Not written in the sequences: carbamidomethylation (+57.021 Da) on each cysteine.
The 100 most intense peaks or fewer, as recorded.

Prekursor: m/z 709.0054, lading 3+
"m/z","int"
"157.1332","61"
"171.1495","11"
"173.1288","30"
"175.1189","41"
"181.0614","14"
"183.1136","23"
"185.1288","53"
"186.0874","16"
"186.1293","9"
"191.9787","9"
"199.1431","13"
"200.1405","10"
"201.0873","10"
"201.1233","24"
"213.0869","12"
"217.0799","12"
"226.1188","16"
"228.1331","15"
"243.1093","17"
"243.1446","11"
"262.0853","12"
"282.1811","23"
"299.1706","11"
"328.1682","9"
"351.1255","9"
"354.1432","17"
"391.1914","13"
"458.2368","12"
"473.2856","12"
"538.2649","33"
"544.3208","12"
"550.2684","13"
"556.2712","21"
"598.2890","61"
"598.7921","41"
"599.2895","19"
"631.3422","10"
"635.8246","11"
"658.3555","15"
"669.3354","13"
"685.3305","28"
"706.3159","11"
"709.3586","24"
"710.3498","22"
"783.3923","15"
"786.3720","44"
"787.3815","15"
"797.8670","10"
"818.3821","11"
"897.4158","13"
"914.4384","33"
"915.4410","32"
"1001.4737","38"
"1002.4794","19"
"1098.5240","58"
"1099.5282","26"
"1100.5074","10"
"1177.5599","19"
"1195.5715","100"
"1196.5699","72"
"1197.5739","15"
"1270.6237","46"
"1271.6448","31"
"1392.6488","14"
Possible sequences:
1) LAEGGQINM[Oxidation]PPSQTFFSER 99%
Modifications: oxidation on M9
Mass error: -0.1 ppm
Share of listed intensity explained: 67%
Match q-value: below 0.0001
Stretches of unproven order: L1-A2, E3-Q6, I7-N8, S17-E18
Annotation:
ion	m/z
a2	157.1332
y1	175.1189
b2	185.1288
internal GQ	186.0874
internal IN-CO	200.1405
internal AE	201.0873
internal SE	217.0799
internal IN	228.1331
internal GGQ	243.1093
internal NM[Oxidation]	262.0853
internal GQI	299.1706
y3	391.1914
y4	538.2649
b6	556.2712
y10++	598.2890
y10++ iso1	598.7921
y10++ iso2	599.2895
y5	685.3305
b8	783.3923
y6	786.3720
y6 iso1	787.3815
y7-NH3	897.4158
y7	914.4384
y7 iso1	915.4410
y8	1001.4737
y8 iso1	1002.4794
y9	1098.5240
y9 iso1	1099.5282
y10-H2O	1177.5599
y10	1195.5715
y10 iso1	1196.5699
y10 iso2	1197.5739
y12-CH4SO	1392.6488

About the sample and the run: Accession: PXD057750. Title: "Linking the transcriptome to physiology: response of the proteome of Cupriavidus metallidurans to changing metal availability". Source species: Cupriavidus metallidurans CH34. Conditions of this sample: medium: Tris-buffered mineral salt medium with sodium gluconate. The sample was digested using trypsin. These are HCD spectra acquired on Orbitrap Exploris 480.